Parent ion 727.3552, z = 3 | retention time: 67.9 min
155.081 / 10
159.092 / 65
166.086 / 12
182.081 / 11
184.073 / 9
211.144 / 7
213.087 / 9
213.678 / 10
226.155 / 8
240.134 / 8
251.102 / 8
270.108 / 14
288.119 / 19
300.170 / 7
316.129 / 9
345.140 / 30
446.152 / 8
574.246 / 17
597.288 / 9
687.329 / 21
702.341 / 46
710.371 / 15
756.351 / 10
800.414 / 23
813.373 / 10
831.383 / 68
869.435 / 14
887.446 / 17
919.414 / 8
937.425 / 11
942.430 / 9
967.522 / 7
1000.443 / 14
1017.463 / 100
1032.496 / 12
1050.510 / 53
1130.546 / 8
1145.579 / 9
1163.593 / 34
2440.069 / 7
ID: SDDQKIISYLWEKTQGPDG
Assignment confidence: 99%
Modifications: none
Chemical formula: C96H146N24O34
Protein: Dyslexia-associated protein KIAA0319-like protein (KIAA0319L, Q8IZA0)
Position in protein: 624-642
Protein's organism: Homo sapiens
Precursor neutral mass: 2179.044 Da
Assignments: 155.081 = internal GP, 159.092 = Imm-W, 213.087 = internal PD, 251.102 = internal SY, 270.108 = y3-18, 288.119 = y3, 300.170 = internal LW, 316.129 = internal WE, 345.140 = y4, 446.152 = b4, 574.246 = b5, 687.329 = b6, 702.341 = y7, 800.414 = b7, 813.373 = y8-18, 831.383 = y8, 869.435 = b8-18, 887.446 = b8, 1000.443 = y9-17, 1017.463 = y9, 1032.496 = b9-18, 1050.510 = b9, 1130.546 = y10, 1145.579 = b10-18, 1163.593 = b10

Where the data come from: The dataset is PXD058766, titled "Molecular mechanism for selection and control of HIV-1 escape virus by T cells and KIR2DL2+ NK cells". Organisms in this study: Homo sapiens and Human immunodeficiency virus 1. No protease was used to prepare these peptides. These spectra were measured on Q Exactive HF.